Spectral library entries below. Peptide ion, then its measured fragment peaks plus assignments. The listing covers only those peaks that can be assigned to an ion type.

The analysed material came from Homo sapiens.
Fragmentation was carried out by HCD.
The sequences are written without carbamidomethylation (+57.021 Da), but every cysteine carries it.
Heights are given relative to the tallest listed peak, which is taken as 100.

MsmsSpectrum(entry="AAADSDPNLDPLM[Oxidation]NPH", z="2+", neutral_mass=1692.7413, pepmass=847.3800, x=[115.087,143.081,156.077,186.124,187.071,214.118,253.129,258.108,274.102,325.185,327.129,329.144,367.170,389.129,416.177,440.212,472.220,513.192,514.204,531.205,582.279,660.346,724.343,838.369,839.372,952.447,953.394,970.405,1146.512,1163.548,1278.567,1462.626], height=[8,29,8,52,8,48,23,5,11,6,5,28,7,28,5,27,11,20,7,47,31,21,100,17,52,10,5,10,7,92,10,8], ion=["a2","b2","y1","a3","internal AD","b3","y2","internal AAD","internal ADS","internal PNL","internal DPN","b4","y3","internal ADSD","b5","internal DPNL","internal PLM[Oxidation]N","b6-H2O","y4","b6","y10++","y6-CH4SO","y6","precursor-H2O++","y7","y8","b10-NH3","b10","y10-NH3","y10","y11","y13-H2O"])
Probability correct: 99%

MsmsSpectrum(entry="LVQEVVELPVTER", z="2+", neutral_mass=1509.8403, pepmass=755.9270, x=[101.072,102.056,175.119,185.165,197.129,201.124,213.160,215.140,228.135,229.118,230.113,240.098,243.134,258.109,304.163,328.187,339.167,341.219,342.201,357.177,388.184,405.211,441.270,442.268,453.233,456.246,470.262,541.336,569.330,584.305,601.331,640.846,668.398,714.415,797.444,825.447,843.457,942.527,1041.594,1170.638,1281.679,1298.699], height=[27,4,23,30,5,6,22,7,12,6,7,8,8,34,3,4,7,22,4,29,3,7,4,5,4,8,31,4,14,6,70,23,3,38,3,4,64,100,46,37,7,12], ion=["imm Q","imm E","y1","a2","internal PV","internal VT","b2","internal EL-CO","internal VQ","internal EV","internal QE-CO","internal QE-H2O","internal EL","internal QE","y2","internal EVV","internal VQE-H2O","b3","internal VEL","internal VQE","y3-NH3","y3","internal VVEL","a4","b4-NH3","internal VQEV","b4","a5","b5","y5-NH3","y5","y11-H2O++","b6","y6","b7","y7-H2O","y7","y8","y9","y10","y11-NH3","y11"])
Probability correct: 99%